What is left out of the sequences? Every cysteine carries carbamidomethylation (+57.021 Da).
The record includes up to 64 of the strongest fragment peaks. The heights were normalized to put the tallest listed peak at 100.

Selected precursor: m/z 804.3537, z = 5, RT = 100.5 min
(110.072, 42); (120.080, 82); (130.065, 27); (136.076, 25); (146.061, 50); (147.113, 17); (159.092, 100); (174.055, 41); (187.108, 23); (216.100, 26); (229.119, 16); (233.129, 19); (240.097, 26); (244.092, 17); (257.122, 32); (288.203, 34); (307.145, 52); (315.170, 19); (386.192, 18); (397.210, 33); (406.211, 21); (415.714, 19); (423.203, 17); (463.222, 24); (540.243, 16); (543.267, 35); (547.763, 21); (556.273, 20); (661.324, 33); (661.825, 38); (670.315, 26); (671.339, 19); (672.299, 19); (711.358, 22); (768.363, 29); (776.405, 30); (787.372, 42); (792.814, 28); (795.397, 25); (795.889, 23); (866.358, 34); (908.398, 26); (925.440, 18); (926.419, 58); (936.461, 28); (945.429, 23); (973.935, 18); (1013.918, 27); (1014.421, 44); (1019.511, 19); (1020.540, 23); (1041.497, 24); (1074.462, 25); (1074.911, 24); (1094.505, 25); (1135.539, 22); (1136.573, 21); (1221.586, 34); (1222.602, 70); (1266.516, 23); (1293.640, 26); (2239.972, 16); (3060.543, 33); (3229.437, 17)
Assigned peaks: y1 (147.113), y2 (307.145), y3 (406.211), y4 (543.267), y10 (1266.516), y13++ (792.814), y14++ (866.358), b2 (257.122), b10++ (556.273), b12++ (670.315), b2-NH3 (240.097), b8-H2O (925.440), b8-NH3 (926.419), b8-H2O++ (463.222), b10-NH3 (1094.505), b10-NH3++ (547.763), b12-H2O++ (661.324), b12-NH3++ (661.825), b13-NH3++ (711.358), b14-H2O++ (768.363), int(QS) (216.100), int(LD) (229.119), int(PALD) (397.210), imm. H (110.072), imm. F (120.080), imm. W (159.092)
Plausible peptides:
* QQFPFHSAPALDVDWQSNNTFASCSTDM(ox)CIHVCK at M+3 [65%]
* QQFPFHSAPALDVDWQSNN(deam)TFASCSTDM(ox)CIHVCK at M+2 [10%]
* QQFPFHSAPALDVDWQSN(deam)NTFASCSTDM(ox)CIHVCK at M+2 [10%]
Deamidation and a 13C precursor both add about 1 Da.
From protein: F-box-like/WD repeat-containing protein TBL1XR1 (Tbl1xr1, Q8BHJ5)
Precursor neutral mass: 4016.732 Da (M+3 peak)

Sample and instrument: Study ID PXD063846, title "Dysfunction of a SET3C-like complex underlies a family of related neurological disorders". The sample originates from Mus musculus. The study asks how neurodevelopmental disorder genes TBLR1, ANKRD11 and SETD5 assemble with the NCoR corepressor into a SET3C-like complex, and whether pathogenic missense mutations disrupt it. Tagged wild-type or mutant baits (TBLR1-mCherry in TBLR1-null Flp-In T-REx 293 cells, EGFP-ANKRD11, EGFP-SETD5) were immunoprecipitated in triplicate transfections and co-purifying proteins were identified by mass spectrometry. Protein digestion was performed with trypsin. Fragmentation mode: HCD.